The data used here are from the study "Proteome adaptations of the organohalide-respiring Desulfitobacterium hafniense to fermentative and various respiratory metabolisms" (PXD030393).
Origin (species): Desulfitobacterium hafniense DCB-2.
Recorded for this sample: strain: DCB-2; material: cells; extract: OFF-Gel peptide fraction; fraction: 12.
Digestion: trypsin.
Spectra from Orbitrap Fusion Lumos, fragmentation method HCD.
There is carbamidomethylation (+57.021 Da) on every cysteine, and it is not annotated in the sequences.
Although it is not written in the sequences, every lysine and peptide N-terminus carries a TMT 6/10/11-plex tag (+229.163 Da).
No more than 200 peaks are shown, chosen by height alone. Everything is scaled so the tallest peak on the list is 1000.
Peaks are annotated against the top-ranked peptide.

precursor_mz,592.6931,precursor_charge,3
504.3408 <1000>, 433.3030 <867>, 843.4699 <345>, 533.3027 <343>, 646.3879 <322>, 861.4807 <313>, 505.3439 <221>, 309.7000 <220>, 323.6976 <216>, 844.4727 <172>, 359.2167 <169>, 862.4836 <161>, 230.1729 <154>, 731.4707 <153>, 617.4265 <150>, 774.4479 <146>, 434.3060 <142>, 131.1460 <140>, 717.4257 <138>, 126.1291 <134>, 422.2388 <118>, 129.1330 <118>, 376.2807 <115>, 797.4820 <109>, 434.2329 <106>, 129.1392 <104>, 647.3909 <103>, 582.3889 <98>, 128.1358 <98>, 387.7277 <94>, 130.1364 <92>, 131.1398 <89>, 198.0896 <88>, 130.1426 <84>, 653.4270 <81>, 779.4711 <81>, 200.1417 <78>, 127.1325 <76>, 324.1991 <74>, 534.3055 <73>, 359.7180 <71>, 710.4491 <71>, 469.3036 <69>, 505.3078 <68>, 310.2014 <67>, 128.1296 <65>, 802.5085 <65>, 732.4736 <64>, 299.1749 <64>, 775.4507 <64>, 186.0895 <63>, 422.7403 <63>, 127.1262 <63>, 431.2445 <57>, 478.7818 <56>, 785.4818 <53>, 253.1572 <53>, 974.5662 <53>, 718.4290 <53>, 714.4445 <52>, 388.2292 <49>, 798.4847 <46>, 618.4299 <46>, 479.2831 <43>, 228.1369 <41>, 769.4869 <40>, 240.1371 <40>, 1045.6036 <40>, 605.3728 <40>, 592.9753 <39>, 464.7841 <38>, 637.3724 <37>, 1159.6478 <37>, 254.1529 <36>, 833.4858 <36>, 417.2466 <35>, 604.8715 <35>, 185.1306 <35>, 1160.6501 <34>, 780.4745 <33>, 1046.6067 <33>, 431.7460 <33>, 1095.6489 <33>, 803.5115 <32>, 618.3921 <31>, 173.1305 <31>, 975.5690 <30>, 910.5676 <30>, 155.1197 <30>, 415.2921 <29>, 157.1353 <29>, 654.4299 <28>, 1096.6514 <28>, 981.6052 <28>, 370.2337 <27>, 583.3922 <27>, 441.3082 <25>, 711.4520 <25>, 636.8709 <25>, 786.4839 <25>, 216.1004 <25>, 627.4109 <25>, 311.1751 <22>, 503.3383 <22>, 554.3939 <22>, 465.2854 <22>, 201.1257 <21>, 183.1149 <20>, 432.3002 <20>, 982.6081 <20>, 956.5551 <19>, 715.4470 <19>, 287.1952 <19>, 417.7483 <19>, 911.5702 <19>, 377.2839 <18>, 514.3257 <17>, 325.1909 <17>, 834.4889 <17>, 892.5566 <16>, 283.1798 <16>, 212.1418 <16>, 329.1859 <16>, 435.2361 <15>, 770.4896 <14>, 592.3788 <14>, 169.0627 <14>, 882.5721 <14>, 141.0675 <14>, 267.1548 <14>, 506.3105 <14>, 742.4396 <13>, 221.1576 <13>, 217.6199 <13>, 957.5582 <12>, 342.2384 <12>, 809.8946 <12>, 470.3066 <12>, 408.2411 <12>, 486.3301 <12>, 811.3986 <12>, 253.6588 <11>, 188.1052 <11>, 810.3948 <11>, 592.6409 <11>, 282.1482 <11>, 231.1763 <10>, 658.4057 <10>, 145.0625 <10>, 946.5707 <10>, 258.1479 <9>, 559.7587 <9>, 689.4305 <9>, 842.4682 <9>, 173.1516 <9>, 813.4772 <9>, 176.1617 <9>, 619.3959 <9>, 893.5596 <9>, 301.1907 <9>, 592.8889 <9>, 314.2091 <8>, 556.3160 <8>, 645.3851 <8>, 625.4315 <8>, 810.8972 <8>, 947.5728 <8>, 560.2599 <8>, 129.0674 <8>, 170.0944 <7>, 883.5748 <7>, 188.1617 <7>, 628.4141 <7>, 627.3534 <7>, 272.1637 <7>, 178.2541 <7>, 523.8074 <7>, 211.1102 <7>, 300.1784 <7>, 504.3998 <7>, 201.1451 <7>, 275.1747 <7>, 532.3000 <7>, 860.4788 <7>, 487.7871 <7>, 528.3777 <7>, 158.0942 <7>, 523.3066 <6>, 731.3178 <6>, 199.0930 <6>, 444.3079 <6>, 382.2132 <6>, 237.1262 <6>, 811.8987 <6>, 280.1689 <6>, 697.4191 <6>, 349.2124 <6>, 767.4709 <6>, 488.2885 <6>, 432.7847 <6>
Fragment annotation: y1 +K 376.2807, y2 +G 433.3030, y3 +A 504.3408, y4 +L 617.4265, y5 +N 731.4707, y6 +A 802.5085, b1 +G 287.1952, b2 +M[Oxidation] 434.2329, b3 +V 533.3027, b4 +I 646.3879, b5 +A 717.4257, b6 +G 774.4479, b7 +S 861.4807, b8 +L 974.5662, b9 +A 1045.6036, b10 +N 1159.6478, y2-H2O 415.2921, y3-H2O 486.3301, y5-NH3 714.4445, y6-NH3 785.4818, b2-CH4SO 370.2337, b3-CH4SO 469.3036, b4-CH4SO 582.3889, b5-CH4SO 653.4270, b6-CH4SO 710.4491, b7-CH4SO 797.4820, b7-H2O 843.4699, b8-CH4SO 910.5676, b8-H2O 956.5551, b9-CH4SO 981.6052, b10-CH4SO 1095.6489, a3 505.3078, a4 618.3921, a5 689.4305, a7 833.4858, a8 946.5707, internal AG 129.0674, internal GS 145.0625, internal IA-CO 157.1353, internal AN-CO 158.0942, internal SL-CO 173.1305, internal SL-H2O 183.1149, internal IA 185.1306, internal AN 186.0895, internal AGS-H2O 198.0896, internal NL-CO 200.1417, internal SL 201.1257, internal AGS 216.1004, internal NL 228.1369, internal GSL-H2O 240.1371, internal SLA-H2O 254.1529, internal GSL 258.1479, internal SLA 272.1637, internal LAN 299.1749, internal IAGS 329.1859, whole tag 230.1729, reporter ion 126.1291, reporter ion 127.1262, reporter ion 127.1325, reporter ion 128.1296, reporter ion 128.1358, reporter ion 129.1330, reporter ion 129.1392, reporter ion 130.1364, reporter ion 130.1426, reporter ion 131.1398, reporter ion 131.1460, internal AGS-H2O 13C 199.0930, internal NL-CO 13C 201.1451, whole tag 13C 231.1763, internal LAN 13C 300.1784, y1 13C 377.2839, y2 13C 434.3060, b2 13C 435.2361, b3-CH4SO 13C 470.3066, y3 13C 505.3439, a3 13C 506.3105, b3 13C 534.3055, b4-CH4SO 13C 583.3922, y4 13C 618.4299, a4 13C 619.3959, b4 13C 647.3909, b5-CH4SO 13C 654.4299, b6-CH4SO 13C 711.4520, y5-NH3 13C 715.4470, b5 13C 718.4290, y5 13C 732.4736, b6 13C 775.4507, y6-NH3 13C 786.4839, b7-CH4SO 13C 798.4847, y6 13C 803.5115, a7 13C 834.4889, b7-H2O 13C 844.4727, b7 13C 862.4836, b8-CH4SO 13C 911.5702, a8 13C 947.5728, b8-H2O 13C 957.5582, b8 13C 975.5690, b9-CH4SO 13C 982.6081, b9 13C 1046.6067, b10-CH4SO 13C 1096.6514, b10 13C 1160.6501
Plausible peptides:
* GM[Oxidation]VIAGSLANLAGK: almost certain
Molecular formula: C72[13C]8H140N18[15N]2O22S
Calculated monoisotopic mass: 1775.0381 Da
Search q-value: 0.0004
Protein's organism: Desulfitobacterium hafniense
Neutral mass: 1775.057 Da